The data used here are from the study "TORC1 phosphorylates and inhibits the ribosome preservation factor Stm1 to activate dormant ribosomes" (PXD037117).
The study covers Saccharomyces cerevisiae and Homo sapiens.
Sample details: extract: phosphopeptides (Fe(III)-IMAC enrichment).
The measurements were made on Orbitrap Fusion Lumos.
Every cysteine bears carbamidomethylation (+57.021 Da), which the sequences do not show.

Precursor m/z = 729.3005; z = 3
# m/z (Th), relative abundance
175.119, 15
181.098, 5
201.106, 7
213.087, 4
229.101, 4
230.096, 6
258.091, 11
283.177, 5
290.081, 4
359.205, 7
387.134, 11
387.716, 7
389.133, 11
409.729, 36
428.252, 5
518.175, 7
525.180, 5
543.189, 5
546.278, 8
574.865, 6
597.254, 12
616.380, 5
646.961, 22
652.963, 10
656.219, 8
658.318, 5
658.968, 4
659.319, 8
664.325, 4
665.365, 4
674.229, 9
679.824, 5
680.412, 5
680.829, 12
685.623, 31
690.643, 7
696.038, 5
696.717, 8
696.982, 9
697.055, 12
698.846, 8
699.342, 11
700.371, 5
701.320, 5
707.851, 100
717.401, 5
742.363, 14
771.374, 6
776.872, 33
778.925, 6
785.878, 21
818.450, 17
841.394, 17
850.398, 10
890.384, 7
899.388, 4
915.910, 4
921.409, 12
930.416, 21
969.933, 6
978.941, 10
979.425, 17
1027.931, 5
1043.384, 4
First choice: MPCESS(ph)PPESADTPTSTRR
Match confidence: 98%
Formula: C83H137N26O37PS2
Calculated monoisotopic mass: 2184.8817 Da
Explained intensity: 60%
Precursor neutral mass: 2184.880 Da
Stretches of unproven order: S5-S6, P8-E9, S10-D12, P14-R18
Fragment annotation:
y1 +R: 175.119
y6: 717.401
y6++: 359.205
y7 +T: 818.450
y7++: 409.729
y10++ +SAD: 546.278
y12++ +PE: 659.319
y13++ +P: 707.851
y16++ +ESS(ph): 899.388
y18++ +PC: 1027.931
y18+++: 685.623
b2 +MP: 229.101
b3 +C: 389.133
b4 +E: 518.175
y6-NH3: 700.371
y13-H2O++: 698.846
y13-NH3++: 699.342
y14-H3PO4++: 742.363
y15-H3PO4++: 785.878
y16-H3PO4++: 850.398
y16-H2O++: 890.384
y17-H3PO4++: 930.416
y18-H3PO4++: 978.941
b6-H3PO4: 674.229
a2: 201.106
PC-CO internal: 230.096
PC internal: 258.091
CE internal: 290.081
PCE internal: 387.134
PPESAD internal: 597.254